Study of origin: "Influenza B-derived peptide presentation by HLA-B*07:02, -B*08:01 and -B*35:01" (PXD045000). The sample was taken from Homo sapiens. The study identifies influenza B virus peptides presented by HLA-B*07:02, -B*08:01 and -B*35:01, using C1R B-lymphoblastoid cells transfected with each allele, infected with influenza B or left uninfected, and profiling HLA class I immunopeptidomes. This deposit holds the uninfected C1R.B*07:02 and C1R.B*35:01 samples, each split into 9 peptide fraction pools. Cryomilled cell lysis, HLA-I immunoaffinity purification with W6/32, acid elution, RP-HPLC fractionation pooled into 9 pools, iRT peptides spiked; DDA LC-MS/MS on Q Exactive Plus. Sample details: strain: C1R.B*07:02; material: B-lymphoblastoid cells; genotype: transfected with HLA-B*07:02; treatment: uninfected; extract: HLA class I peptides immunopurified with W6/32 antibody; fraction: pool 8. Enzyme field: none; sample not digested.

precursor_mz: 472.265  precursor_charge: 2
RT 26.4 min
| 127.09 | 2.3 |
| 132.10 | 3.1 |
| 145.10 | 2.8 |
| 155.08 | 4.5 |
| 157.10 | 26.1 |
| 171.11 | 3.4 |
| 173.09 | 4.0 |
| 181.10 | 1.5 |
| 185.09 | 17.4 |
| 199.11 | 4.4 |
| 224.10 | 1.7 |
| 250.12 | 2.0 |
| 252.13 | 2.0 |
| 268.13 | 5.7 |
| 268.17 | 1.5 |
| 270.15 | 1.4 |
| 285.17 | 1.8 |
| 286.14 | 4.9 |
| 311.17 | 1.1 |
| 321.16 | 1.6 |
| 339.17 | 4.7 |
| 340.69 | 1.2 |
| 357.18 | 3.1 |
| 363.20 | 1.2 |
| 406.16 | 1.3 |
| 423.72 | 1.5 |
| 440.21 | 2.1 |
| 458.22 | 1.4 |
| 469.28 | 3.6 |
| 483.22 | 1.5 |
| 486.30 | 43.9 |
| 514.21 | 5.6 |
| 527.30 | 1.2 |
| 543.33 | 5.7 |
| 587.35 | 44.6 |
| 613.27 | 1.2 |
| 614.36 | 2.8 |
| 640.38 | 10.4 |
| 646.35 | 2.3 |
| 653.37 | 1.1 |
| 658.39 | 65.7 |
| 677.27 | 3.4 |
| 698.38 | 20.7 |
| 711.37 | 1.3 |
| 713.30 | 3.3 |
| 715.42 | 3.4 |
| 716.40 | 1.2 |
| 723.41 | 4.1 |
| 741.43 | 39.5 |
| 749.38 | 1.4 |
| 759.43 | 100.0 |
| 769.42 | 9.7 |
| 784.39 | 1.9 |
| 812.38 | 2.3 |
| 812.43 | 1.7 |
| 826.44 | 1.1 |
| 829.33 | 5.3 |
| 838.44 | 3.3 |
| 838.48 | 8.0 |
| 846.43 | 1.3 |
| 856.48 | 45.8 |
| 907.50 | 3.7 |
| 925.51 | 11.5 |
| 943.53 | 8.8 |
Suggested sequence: SPTATPRTL [confident, 99%]
Modifications: none
Chemical formula: C40H70N12O14
Intensity explained: 79%
Taxon: Homo sapiens
Precursor neutral mass: 942.515 Da
Ions assigned:
  759.43 y7
  658.39 y6
  856.48 y8
  587.35 y5
  486.30 y4
  741.43 y7-H2O
  157.10 a2
  185.09 b2
  640.38 y6-H2O
  838.48 y8-H2O
  268.13 b3-H2O
  286.14 b3
  339.17 b4-H2O
  155.08 internal TA-H2O
  199.11 internal PT
  173.09 internal TA
  469.28 y4-NH3
  171.11 internal PT-CO
  357.18 b4
  132.10 y1
  145.10 internal TA-CO
  440.21 b5-H2O
  252.13 internal PTA-H2O
  285.17 y5-H2O++
  812.43 b8
  181.10 internal PT-H2O
  270.15 internal PTA
  458.22 b5
  711.37 b7